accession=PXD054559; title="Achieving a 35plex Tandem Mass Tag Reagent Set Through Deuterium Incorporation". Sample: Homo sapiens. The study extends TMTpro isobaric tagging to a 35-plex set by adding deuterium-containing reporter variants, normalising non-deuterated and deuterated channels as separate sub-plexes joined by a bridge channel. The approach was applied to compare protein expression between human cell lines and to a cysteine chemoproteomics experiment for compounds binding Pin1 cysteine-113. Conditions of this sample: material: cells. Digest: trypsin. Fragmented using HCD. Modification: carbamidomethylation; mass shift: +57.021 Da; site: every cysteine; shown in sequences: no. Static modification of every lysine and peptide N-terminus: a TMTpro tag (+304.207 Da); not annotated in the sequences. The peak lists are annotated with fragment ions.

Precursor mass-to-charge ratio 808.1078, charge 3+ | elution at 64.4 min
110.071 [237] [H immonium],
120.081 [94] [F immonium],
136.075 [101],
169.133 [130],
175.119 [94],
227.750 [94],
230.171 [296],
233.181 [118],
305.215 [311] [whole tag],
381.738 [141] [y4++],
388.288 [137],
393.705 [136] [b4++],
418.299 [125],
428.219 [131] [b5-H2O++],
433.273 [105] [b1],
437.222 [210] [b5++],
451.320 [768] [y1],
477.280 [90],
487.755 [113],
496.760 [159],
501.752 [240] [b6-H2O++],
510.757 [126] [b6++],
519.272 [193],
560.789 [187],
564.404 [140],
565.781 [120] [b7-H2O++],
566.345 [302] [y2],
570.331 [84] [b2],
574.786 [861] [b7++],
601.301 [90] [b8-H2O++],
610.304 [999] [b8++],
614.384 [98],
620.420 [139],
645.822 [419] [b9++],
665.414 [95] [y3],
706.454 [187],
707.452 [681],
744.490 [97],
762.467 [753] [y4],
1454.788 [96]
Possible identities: {"QHTDSFQAALGSLPVDK": "probable"}
Calculated monoisotopic mass: 2421.3149 Da
Precursor mass error: -5.5 ppm
Cleavages seen: 12 of 16
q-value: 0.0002